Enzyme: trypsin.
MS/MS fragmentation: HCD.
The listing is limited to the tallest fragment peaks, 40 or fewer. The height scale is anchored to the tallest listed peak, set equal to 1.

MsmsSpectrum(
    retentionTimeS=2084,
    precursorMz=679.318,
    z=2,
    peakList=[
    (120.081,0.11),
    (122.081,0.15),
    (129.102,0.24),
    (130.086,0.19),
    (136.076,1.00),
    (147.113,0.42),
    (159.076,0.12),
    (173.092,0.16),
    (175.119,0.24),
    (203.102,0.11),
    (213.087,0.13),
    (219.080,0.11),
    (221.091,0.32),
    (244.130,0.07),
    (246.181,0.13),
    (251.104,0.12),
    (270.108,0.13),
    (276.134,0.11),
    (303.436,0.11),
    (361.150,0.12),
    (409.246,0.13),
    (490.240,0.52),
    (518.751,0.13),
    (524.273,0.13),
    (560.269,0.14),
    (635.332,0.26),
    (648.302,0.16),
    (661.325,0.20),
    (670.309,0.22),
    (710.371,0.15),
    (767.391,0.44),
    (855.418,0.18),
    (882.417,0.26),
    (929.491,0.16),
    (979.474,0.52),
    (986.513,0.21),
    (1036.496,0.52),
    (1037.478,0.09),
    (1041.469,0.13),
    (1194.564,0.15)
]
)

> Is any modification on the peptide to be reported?
Modifications to report: none.

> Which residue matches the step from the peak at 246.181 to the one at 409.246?
Measured gap 163.065 versus residue mass 163.063: a match to tyrosine (Y).

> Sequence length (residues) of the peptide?
Residue count: 13.

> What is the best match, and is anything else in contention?
YGTGPDGSVDYVK [near certain]

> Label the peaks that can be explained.
m/z 129.102: y1-H2O
m/z 130.086: y1-NH3
m/z 136.076: imm Y
m/z 147.113: y1
m/z 159.076: internal GT
m/z 213.087: internal PD
m/z 221.091: b2
m/z 244.130: internal GSV
m/z 246.181: y2
m/z 270.108: internal GPD
m/z 361.150: b4-H2O
m/z 409.246: y3
m/z 490.240: y9++
m/z 518.751: y10++
m/z 524.273: y4
m/z 560.269: y11-H2O++
m/z 670.309: parent-H2O++
m/z 710.371: y6
m/z 767.391: y7
m/z 882.417: y8
m/z 979.474: y9
m/z 1036.496: y10
m/z 1194.564: y12